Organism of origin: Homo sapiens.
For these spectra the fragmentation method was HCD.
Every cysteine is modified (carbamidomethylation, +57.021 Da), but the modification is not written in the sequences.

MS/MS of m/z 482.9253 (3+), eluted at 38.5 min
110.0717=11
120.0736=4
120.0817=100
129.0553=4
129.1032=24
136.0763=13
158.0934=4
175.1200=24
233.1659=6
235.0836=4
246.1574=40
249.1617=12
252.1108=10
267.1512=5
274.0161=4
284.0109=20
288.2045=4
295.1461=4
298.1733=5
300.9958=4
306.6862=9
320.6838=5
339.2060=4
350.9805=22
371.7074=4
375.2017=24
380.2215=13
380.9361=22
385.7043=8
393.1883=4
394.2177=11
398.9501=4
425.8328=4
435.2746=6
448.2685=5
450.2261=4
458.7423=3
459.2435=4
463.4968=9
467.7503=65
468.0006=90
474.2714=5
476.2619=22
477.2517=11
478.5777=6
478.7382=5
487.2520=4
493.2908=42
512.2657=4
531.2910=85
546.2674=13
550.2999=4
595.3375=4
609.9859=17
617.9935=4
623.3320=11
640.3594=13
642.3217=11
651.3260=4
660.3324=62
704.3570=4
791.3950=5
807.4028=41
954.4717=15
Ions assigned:
175.1200  y1
246.1574  y2
375.2017  y3
474.2714  y4
531.2910  y5
660.3324  y6
807.4028  y7
954.4717  y8
546.2674  y9 2+
493.2908  b4
640.3594  b5
320.6838  b5 2+
394.2177  b6 2+
458.7423  b7 2+
487.2520  b8 2+
158.0934  y1-NH3
642.3217  y6-H2O
651.3260  y11-NH3 2+
339.2060  b3-NH3
476.2619  b4-NH3
623.3320  b5-NH3
385.7043  b6-NH3 2+
450.2261  b7-NH3 2+
478.7382  b8-NH3 2+
477.2517  parent-NH3 3+
252.1108  internal-NH
267.1512  internal-FF-CO
295.1461  internal-FF
512.2657  internal-LNHF
110.0717  Imm-H
120.0817  Imm-F
Best candidate: KLNHFFEGVEAR (99%)
Modifications: none; Chemical formula: C66H99N19O18; Calculated monoisotopic mass: 1445.7415 Da; Bonds covered: 9 of 11; Protein match: Exocyst complex component 1 (EXOC1, Q9NV70); Residues: 777-788; Organism: Homo sapiens; Observed mass: 1445.754 Da; Residues whose order the peaks leave open: K1-N3